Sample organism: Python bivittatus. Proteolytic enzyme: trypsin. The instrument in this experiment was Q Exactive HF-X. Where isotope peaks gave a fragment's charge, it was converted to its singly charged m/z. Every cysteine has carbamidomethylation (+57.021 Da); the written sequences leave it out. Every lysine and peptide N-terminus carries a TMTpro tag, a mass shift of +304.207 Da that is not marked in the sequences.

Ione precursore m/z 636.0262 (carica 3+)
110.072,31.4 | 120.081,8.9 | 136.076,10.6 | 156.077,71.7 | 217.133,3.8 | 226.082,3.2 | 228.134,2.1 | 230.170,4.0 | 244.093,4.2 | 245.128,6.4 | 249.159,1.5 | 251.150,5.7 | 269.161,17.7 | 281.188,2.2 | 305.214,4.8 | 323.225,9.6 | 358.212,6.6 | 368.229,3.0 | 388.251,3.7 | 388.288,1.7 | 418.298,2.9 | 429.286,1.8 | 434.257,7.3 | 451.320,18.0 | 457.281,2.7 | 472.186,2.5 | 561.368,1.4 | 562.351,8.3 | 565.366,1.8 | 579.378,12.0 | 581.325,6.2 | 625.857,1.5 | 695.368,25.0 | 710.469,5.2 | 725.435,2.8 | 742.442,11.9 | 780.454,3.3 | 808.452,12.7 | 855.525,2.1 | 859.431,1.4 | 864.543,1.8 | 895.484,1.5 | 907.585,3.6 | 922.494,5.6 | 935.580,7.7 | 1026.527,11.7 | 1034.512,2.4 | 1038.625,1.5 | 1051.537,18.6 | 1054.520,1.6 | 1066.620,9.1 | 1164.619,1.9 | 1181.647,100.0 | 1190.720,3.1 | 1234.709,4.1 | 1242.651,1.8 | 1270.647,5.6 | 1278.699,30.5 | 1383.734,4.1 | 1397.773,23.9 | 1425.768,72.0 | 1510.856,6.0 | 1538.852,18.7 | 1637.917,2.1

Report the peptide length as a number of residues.
10 residues long.

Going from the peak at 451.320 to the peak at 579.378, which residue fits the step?
The gap comes to 128.058. The residue that fits is glutamine (Q), residue mass 128.059.

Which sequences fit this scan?
  EFNLNELYQK, probability 99%

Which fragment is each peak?
immonium F: 120.081
immonium Y: 136.076
cleaved tag: 305.214
b1: 434.257
y1: 451.320
y2-H2O: 561.368
y2-NH3: 562.351
y2: 579.378
b2: 581.325
b3: 695.368
y3: 742.442
a4: 780.454
b4: 808.452
y4: 855.525
b5: 922.494
b6-NH3: 1034.512
b6: 1051.537
b7: 1164.619

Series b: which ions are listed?
b1, b2, b3, b4, b5, b6 and b7.